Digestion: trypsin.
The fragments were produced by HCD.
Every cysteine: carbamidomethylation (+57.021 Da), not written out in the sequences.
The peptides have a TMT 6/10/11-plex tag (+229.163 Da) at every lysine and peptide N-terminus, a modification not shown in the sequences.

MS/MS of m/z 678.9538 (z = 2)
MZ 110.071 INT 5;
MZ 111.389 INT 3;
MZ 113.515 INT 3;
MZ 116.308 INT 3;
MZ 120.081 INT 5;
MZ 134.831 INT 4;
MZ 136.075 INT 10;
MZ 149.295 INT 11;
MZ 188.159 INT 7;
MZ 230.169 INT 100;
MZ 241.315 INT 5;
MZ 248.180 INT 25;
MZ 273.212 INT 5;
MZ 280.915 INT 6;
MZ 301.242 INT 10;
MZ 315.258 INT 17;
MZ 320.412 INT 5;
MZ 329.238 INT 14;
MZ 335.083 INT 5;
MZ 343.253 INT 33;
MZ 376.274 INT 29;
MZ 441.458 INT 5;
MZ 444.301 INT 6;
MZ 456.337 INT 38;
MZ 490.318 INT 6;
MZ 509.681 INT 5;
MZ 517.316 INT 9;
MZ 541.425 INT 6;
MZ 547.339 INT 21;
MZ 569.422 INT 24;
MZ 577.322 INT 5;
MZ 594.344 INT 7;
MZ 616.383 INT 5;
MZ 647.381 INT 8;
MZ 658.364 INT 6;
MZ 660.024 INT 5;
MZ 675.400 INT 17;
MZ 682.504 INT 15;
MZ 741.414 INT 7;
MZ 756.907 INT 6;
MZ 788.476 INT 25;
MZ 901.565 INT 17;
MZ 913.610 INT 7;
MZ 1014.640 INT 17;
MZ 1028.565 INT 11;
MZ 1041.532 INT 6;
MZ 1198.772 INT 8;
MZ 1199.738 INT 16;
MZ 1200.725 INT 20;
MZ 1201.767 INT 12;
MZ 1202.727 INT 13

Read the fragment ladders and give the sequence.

Precursor: m/z 678.9538; charge: 2+; neutral mass: 1355.893 Da.

y series, reading in from the C-terminus, initial value water plus a proton (19.018):
y1 376.274: +357.256 = K(+229.16)
y2 490.318: +114.044 = N
y3 547.339: +57.021 = G
y4 675.400: +128.061 = Q
y5 788.476: +113.076 = L/I
y6 901.565: +113.089 = L/I
y7 1014.640: +113.075 = L/I
Taking the last y ion from MH+ leaves 342.26 = L/I with the terminal +229.16

b series | from N-terminus | start H+ (1.007):
b1 343.253: +342.246 = L/I with the terminal +229.16
b2 456.337: +113.084 = L/I
b3 569.422: +113.085 = L/I
b4 682.504: +113.082 = L/I

Match = ILILQGNK, mass (calc.) = 1355.891 Da. The mass differences alone cannot distinguish L from I.

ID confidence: confident, 99%
Ions assigned: 376.27 is y1; 490.32 is y2; 547.34 is y3; 675.40 is y4; 788.48 is y5; 901.57 is y6; 1014.64 is y7; 343.25 is b1; 456.34 is b2; 569.42 is b3; 682.50 is b4; 658.36 is y4-NH3; 315.26 is a1; 541.43 is a3; 230.17 is whole tag